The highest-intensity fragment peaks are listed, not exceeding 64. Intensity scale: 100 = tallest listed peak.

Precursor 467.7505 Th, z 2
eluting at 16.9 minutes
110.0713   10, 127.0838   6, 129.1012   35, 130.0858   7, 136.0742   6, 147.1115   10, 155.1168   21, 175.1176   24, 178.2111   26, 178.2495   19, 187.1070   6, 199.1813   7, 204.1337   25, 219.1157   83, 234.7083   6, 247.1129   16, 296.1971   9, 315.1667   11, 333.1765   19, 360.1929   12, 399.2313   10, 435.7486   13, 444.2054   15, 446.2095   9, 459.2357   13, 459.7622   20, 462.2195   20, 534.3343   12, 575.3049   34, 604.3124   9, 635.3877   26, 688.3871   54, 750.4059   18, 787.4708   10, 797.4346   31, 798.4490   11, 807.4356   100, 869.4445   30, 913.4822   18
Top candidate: M(+15.99)VLLEEGK
Match probability: 0.99
Formula: C40H71N9O14S | Mass error: +2.5 ppm | Matched intensity: 48% | Cleavages seen: 7 of 7 | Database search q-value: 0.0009 | Source protein: Uncharacterized protein (I4F81_002980, A0ACC3BSI7) | Observed mass: 933.486 Da | Residues the ladder does not order: none
Fragment matches:
110.0713   10 <?>, 127.0838   6 <?>, 129.1012   35 <y1-H2O>, 130.0858   7 <y1-NH3>, 136.0742   6 <?>, 147.1115   10 <y1>, 155.1168   21 <?>, 175.1176   24 <?>, 178.2111   26 <?>, 178.2495   19 <?>, 187.1070   6 <y2-NH3>, 199.1813   7 <?>, 204.1337   25 <y2>, 219.1157   83 <a2>, 234.7083   6 <?>, 247.1129   16 <b2>, 296.1971   9 <b3-CH4SO>, 315.1667   11 <y3-H2O>, 333.1765   19 <y3>, 360.1929   12 <b3>, 399.2313   10 <?>, 435.7486   13 <parent-CH4SO++>, 444.2054   15 <y4-H2O>, 446.2095   9 <?>, 459.2357   13 <parent-NH3++>, 459.7622   20 <?>, 462.2195   20 <y4>, 534.3343   12 <?>, 575.3049   34 <y5>, 604.3124   9 <?>, 635.3877   26 <?>, 688.3871   54 <y6>, 750.4059   18 <?>, 787.4708   10 <y7>, 797.4346   31 <?>, 798.4490   11 <?>, 807.4356   100 <?>, 869.4445   30 <?>, 913.4822   18 <?>

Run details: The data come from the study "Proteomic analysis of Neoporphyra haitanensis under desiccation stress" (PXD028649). The sample under study is from Pyropia haitanensis. Sample details: material: thalli; treatment: hydrated (control). Protease for the digest: trypsin. The instrument was Orbitrap Fusion Lumos, and the fragmentation method was HCD.